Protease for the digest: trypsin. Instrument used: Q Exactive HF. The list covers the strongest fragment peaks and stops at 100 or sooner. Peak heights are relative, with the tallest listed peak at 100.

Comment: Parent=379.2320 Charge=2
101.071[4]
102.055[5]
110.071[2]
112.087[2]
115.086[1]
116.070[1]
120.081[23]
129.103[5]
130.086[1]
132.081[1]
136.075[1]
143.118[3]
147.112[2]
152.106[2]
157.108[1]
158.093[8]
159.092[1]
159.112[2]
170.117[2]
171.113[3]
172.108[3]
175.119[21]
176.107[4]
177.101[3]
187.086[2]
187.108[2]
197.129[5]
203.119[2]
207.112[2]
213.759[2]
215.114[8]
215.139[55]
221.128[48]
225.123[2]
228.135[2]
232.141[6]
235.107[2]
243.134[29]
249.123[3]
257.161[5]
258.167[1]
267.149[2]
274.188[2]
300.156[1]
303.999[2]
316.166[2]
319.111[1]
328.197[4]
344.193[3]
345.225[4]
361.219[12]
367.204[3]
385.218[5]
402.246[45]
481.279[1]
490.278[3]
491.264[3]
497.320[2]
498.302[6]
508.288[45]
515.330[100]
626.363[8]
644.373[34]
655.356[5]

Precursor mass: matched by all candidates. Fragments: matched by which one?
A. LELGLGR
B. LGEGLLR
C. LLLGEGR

LELGLGR, choice A. Looking at matched b and y ions, we get 8 for A, 4 for B and 3 for C.

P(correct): 0.99
Annotation: 102.06 E immonium, 112.09 R-NH3 immonium, 143.12 int LG-CO, 157.11 y1-H2O, 158.09 y1-NH3, 171.11 int LG, 175.12 y1, 215.11 y2-NH3, 215.14 a2, 225.12 b2-H2O, 228.14 int GLG, 232.14 y2, 243.13 b2, 258.17 y5++, 300.16 int ELG, 328.20 y3-NH3, 345.23 y3, 385.22 y4-NH3, 402.25 y4, 498.30 y5-NH3, 515.33 y5, 626.36 y6-H2O, 644.37 y6